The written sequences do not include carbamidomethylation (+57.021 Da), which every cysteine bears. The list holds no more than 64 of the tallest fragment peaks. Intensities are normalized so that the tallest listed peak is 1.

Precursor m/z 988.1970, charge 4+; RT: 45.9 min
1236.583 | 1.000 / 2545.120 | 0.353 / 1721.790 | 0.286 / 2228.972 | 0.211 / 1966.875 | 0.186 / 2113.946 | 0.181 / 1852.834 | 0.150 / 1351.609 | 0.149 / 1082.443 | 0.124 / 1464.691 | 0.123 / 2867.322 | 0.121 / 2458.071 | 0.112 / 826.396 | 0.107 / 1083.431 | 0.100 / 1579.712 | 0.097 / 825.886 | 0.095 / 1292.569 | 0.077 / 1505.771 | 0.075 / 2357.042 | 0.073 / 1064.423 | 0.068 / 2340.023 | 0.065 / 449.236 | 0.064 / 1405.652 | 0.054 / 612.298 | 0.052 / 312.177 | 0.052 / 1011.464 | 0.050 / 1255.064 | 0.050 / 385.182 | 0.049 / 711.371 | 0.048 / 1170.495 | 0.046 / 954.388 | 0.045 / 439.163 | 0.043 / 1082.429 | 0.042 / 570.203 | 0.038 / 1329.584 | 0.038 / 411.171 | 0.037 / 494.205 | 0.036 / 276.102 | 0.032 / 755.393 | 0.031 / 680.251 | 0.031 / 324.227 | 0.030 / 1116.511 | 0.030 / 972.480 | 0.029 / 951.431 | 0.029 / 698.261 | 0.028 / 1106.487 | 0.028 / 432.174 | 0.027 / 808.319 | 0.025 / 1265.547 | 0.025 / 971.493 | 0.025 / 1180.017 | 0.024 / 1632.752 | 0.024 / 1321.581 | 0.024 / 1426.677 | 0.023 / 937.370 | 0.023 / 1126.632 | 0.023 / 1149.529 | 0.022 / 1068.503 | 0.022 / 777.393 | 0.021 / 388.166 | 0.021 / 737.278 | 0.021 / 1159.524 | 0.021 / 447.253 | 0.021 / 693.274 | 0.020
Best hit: GSMYMQQQQPLLSTQDFNMAADIDPQNADVYHHR
Confidence: near certain, 99%
Lower-ranked matches: n/a
Modified residues: none | Bond coverage: 26 of 33 | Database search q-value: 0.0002 | Order not fixed by the main ion series: G1-M3, P10-L11, P25-Q26, N27-A28, H33-R34
Ions assigned: 276.10 (b3) | 312.18 (y2) | 324.23 (internal-PLL) | 385.18 (internal-QQQ) | 388.17 (internal-MQQ) | 411.17 (a4) | 432.17 (internal-STQD) | 439.16 (b4) | 449.24 (y3) | 570.20 (b5) | 612.30 (y4) | 680.25 (b6-H2O) | 698.26 (b6) | 711.37 (y5) | 808.32 (b7-H2O) | 825.89 (y14++) | 826.40 (y6) | 954.39 (b8) | 1011.46 (y8) | 1064.42 (b9-H2O) | 1082.44 (b9) | 1106.49 (y19-NH3++) | 1170.50 (y20-NH3++) | 1236.58 (y10) | 1292.57 (b11) | 1329.58 (y23++) | 1351.61 (y11) | 1405.65 (b12) | 1464.69 (y12) | 1579.71 (y13) | 1632.75 (y14-H2O) | 1721.79 (b15) | 1852.83 (y16) | 1966.88 (y17) | 2113.95 (y18) | 2228.97 (b19) | 2340.02 (y20-NH3) | 2357.04 (y20) | 2458.07 (y21) | 2545.12 (y22)

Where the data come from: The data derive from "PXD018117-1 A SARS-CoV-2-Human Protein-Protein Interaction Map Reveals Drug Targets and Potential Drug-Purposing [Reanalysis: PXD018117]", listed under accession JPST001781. The proteins underwent trypsin digestion. Acquired on Q Exactive Plus.